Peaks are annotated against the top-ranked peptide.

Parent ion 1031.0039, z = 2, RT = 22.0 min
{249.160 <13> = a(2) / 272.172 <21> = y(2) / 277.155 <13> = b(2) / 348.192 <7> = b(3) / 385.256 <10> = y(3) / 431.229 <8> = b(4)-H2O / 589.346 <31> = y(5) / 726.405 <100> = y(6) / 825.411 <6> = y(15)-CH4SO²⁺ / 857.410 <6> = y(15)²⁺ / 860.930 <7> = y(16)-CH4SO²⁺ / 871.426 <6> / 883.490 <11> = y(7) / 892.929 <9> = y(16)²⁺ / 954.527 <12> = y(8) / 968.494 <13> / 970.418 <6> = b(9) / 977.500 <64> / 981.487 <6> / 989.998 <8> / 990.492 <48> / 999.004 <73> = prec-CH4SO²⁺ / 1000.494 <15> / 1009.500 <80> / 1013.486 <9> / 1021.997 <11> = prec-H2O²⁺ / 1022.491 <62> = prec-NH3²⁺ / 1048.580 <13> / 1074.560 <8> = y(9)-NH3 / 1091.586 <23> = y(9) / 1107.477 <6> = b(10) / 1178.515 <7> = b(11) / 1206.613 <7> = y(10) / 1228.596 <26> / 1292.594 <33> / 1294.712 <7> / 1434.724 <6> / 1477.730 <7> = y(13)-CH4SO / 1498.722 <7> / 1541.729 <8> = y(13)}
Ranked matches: {"YLATASTM(ox)DHAR(cit)HGFLPR": 0.90}
Modifications: oxidation on M8 and citrullination on R12
Chemical formula: C90H137N27O27S
Monoisotopic mass: 2059.9898 Da
Precursor mass error: +1.7 ppm
Matched intensity: 58%
Source protein: Myelin basic protein (MBP, P02686)
Organism: Homo sapiens
Precursor neutral mass: 2059.993 Da

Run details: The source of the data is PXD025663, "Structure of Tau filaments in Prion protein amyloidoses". The sample derives from Homo sapiens. Proteins were proteolysed with trypsin. The peptide ions were fragmented by HCD; the mass spectrometer was Orbitrap Fusion Lumos.